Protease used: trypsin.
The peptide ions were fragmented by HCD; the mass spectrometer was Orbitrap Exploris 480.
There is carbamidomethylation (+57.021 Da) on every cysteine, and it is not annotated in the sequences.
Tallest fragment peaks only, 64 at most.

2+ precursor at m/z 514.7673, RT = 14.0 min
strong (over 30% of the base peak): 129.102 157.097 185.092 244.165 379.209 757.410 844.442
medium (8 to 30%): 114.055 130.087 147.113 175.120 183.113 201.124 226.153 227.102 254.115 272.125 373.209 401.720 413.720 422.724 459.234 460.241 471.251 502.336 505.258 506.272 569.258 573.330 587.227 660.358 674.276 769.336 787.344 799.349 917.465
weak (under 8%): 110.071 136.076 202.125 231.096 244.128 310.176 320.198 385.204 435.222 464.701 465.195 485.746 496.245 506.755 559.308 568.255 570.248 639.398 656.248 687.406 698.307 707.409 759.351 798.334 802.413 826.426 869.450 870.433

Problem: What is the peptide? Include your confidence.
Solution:
1. SPSPSISPEK - near certain

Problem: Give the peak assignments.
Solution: 147.11 [y1], 373.21 [y3], 460.24 [y4], 573.33 [y5], 660.36 [y6], 757.41 [y7], 379.21 [y7(2+)], 844.44 [y8], 422.72 [y8(2+)], 471.25 [y9(2+)], 185.09 [b2], 272.13 [b3], 129.10 [y1-H2O], 130.09 [y1-NH3], 826.43 [y8-H2O], 413.72 [y8-H2O(2+)], 254.12 [b3-H2O], 157.10 [a2], 244.13 [a3], 183.11 [internal SI-H2O], 201.12 [internal SI], 227.10 [internal PE], 202.13 [internal SI+i]

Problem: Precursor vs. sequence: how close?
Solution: The m/z calculates to 514.7666, so the error is +1.4 ppm.

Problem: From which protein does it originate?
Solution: Lysyl oxidase homolog 3 (Loxl3, Q9Z175), residues 27 to 36.

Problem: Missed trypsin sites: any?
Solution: None.

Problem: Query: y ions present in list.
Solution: y1, y3, y4, y5, y6, y7, y8 and y9.